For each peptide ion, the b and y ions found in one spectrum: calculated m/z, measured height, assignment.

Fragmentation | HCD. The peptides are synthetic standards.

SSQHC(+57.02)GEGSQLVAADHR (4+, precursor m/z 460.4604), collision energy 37
156.593 ... 1 = y2^2
175.071 ... 7 = b2
175.119 ... 24 = y1
249.625 ... 3 = y4^2
285.143 ... 5 = y5^2
312.178 ... 100 = y2
334.677 ... 1 = y6^2
393.645 ... 4 = b7^2
422.156 ... 6 = b8^2
427.205 ... 8 = y3
440.189 ... 2 = b4
465.672 ... 3 = b9^2
498.242 ... 17 = y4
569.279 ... 58 = y5
600.219 ... 3 = b5
657.241 ... 4 = b6
668.347 ... 25 = y6
781.432 ... 6 = y7
786.284 ... 9 = b7
843.305 ... 6 = b8
930.337 ... 4 = b9
1058.396 ... 5 = b10

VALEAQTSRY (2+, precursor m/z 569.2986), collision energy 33
171.113 ... 48 = b2
182.081 ... 8 = y1
284.197 ... 14 = b3
338.182 ... 3 = y2
413.239 ... 5 = b4
425.214 ... 11 = y3
484.246 ... 3 = y8^2
526.262 ... 28 = y4
654.321 ... 37 = y5
725.358 ... 100 = y6
854.400 ... 80 = y7
967.484 ... 54 = y8
1038.521 ... 24 = y9

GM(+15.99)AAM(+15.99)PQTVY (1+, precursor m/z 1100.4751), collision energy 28
205.064 ... 2 = b2
276.101 ... 6 = b3
347.138 ... 11 = b4
494.174 ... 29 = b5
510.256 ... 2 = y4
607.309 ... 100 = y5
719.285 ... 9 = b7
754.344 ... 11 = y6
820.333 ... 10 = b8
919.401 ... 17 = b9